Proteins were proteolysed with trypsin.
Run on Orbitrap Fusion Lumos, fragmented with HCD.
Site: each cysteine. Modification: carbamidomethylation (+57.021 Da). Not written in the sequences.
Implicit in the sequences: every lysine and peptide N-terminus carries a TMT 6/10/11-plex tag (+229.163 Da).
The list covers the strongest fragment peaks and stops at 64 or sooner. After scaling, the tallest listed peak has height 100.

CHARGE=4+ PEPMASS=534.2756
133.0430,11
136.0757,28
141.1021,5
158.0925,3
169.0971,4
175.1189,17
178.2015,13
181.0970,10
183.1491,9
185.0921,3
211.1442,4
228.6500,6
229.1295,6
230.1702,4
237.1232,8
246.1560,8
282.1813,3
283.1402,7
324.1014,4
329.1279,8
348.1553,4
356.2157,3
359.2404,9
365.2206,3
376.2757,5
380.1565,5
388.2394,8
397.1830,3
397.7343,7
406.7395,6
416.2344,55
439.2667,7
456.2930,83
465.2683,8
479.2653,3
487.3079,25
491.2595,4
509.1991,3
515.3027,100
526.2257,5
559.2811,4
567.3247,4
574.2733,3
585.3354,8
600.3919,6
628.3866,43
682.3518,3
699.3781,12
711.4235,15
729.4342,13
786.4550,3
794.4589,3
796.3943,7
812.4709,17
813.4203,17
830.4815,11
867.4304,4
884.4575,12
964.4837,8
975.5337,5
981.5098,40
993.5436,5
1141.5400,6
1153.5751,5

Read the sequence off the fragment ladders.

The 4+ precursor at m/z 534.2756 corresponds to a neutral mass of 2133.073 Da.

For the y series, read from the C-terminus and start from water plus a proton (19.018):
y1 175.1189: +156.1011 = R
y2 246.1560: +71.0371 = A
y3 359.2404: +113.0844 = L/I
y4 456.2930: +97.0526 = P
y5 585.3354: +129.0424 = E
y6 699.3781: +114.0427 = N
y7 813.4203: +114.0422 = N
y8 884.4575: +71.0372 = A
y9 981.5098: +97.0523 = P
y10 1141.5400: +160.0302 = C(+57.02)
The last y ion falls 992.54 short of MH+, which corresponds to residues not identified by this step

Take a proton (1.007) as the start and read the b series from the N-terminus:
b? 416.2344: +415.2271 = possibly W, or A + D, or E + G, after taking off the terminal +229.16
b? 515.3027: +99.0683 = V
b? 628.3866: +113.0839 = L/I
b? 729.4342: +101.0476 = T
b? 830.4815: +101.0473 = T
b? 993.5436: +163.0621 = Y
b? 1153.5751: +160.0315 = C(+57.02)

Together the steps give (415.2271 Da)VLTTYCPANNEPLAR, with each open stretch written as its mass. Mass does not tell L from I, so L stands for either.

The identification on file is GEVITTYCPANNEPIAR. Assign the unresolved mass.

[+229.1629]-GE weighs 415.227, for the gap of 415.2271.
The peptide's calculated mass is 2133.073 Da.

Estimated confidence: secure
Annotation:
133.0430 Imm-C(cam)
136.0757 Imm-Y
141.1021 internal PA-CO
158.0925 y1-NH3
169.0971 internal PA
175.1189 y1
183.1491 internal PI-CO
211.1442 internal PI
228.6500 y4^2+
229.1295 y2-NH3
230.1702 tag ion
246.1560 y2
282.1813 internal PIA
283.1402 internal PAN
324.1014 internal YC
329.1279 internal CPA
359.2404 y3
388.2394 a2
397.1830 internal PANN
416.2344 b2
439.2667 y4-NH3
456.2930 y4
487.3079 a3
491.2595 y9^2+
515.3027 b3
526.2257 internal PANNE
567.3247 y5-H2O
585.3354 y5
600.3919 a4
628.3866 b4
682.3518 y6-NH3
699.3781 y6
711.4235 b5-H2O
729.4342 b5
796.3943 y7-NH3
812.4709 b6-H2O
813.4203 y7
830.4815 b6
867.4304 y8-NH3
884.4575 y8
964.4837 y9-NH3
975.5337 b7-H2O
981.5098 y9
993.5436 b7
1141.5400 y10
1153.5751 b8